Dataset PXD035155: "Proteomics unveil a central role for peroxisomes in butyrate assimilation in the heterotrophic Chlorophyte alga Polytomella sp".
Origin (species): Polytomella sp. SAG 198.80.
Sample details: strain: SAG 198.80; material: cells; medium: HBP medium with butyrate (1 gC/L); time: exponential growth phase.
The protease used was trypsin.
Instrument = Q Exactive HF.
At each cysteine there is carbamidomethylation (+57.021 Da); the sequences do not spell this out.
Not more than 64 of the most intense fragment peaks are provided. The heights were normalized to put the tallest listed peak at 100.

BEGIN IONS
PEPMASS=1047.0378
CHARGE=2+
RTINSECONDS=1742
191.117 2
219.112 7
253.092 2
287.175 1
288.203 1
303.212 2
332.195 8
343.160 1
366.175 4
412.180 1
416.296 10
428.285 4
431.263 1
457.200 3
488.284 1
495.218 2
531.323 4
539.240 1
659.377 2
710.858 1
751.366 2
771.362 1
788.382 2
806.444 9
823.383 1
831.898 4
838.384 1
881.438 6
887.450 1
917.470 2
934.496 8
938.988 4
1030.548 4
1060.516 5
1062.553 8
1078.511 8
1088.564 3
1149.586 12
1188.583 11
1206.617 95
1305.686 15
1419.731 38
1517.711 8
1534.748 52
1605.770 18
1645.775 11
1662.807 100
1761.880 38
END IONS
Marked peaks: 303.212 = y2 | 416.296 = y3 | 531.323 = y4 | 659.377 = y5 | 806.444 = y6 | 934.496 = y7 | 1062.553 = y8 | 1149.586 = y9 | 1206.617 = y10 | 1305.686 = y11 | 1419.731 = y12 | 1534.748 = y13 | 1605.770 = y14 | 1662.807 = y15 | 831.898 = y15(2+) | 1761.880 = y16 | 881.438 = y16(2+) | 219.112 = b2 | 332.195 = b3 | 431.263 = b4 | 488.284 = b5 | 788.382 = b8 | 887.450 = b9 | 917.470 = y7-17 | 1188.583 = y10-18 | 1517.711 = y13-17 | 1645.775 = y15-17 | 823.383 = y15-17(2+) | 771.362 = b8-17 | 191.117 = a2 | 343.160 = internal VGAD
Peptide call: AFIVGADNVGSQQFQDIRK
ID confidence: 0.99
Other contenders: none
Elemental formula: C92H145N27O29; Calculated mass: 2092.0702 Da; Error: -4.3 ppm; Bond coverage: 16 of 18; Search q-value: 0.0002; Precursor neutral mass: 2092.061 Da